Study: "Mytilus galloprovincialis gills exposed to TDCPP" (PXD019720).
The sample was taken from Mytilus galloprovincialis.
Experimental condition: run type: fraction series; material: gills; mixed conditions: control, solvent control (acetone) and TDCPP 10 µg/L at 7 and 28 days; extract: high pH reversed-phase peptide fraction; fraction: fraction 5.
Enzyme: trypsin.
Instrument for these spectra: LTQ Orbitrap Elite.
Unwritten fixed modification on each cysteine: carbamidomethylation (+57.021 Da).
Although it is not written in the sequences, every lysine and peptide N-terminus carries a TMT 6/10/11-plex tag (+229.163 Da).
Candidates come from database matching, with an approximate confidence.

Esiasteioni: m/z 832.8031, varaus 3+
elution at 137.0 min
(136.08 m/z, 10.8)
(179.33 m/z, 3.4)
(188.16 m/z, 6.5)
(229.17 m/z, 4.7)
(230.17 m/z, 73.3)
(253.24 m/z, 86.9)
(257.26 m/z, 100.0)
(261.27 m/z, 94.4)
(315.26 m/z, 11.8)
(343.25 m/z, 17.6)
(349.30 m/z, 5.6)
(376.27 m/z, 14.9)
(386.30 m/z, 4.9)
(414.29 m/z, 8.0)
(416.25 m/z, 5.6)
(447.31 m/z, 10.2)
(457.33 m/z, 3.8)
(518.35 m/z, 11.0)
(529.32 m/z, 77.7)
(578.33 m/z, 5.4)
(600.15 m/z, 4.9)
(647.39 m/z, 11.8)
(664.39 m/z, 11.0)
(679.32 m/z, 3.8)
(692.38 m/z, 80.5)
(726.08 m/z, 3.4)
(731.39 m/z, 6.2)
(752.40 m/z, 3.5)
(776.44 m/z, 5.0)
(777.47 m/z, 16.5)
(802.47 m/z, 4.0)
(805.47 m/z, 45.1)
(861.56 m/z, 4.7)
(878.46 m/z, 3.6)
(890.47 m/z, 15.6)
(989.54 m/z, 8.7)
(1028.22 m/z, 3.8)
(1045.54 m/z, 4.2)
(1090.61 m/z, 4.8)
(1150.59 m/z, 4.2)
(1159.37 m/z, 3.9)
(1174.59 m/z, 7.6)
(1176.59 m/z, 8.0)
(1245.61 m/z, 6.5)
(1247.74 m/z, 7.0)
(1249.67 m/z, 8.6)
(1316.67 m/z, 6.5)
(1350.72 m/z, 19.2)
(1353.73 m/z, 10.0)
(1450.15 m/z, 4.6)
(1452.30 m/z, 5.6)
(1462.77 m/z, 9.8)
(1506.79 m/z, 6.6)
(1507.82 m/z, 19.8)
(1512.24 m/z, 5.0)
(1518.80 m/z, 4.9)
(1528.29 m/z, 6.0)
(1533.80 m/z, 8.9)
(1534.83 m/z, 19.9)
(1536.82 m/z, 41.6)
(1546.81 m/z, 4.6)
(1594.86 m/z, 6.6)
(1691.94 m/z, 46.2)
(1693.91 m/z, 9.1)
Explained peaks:
692.38 b4
529.32 b3
230.17 tag ion
1691.94 y11
805.47 b5
343.25 b1
777.47 a5
890.47 y6
376.27 y1
315.26 a1
647.39 y4
518.35 y3
664.39 a4
136.08 imm. Y
447.31 y2
989.54 b7
1249.67 b9
414.29 b2
1247.74 y7
1594.86 y10
776.44 y5
386.30 a2
802.47 int PSPYK
Top candidate: LADYIPSPYKNEEAAK [firm]
PTMs: only the fixed ones; Share of listed intensity explained: 47%; Protein's organism: Mytilus galloprovincialis; Neutral mass: 2495.387 Da; Order taken from the database: P8-Y9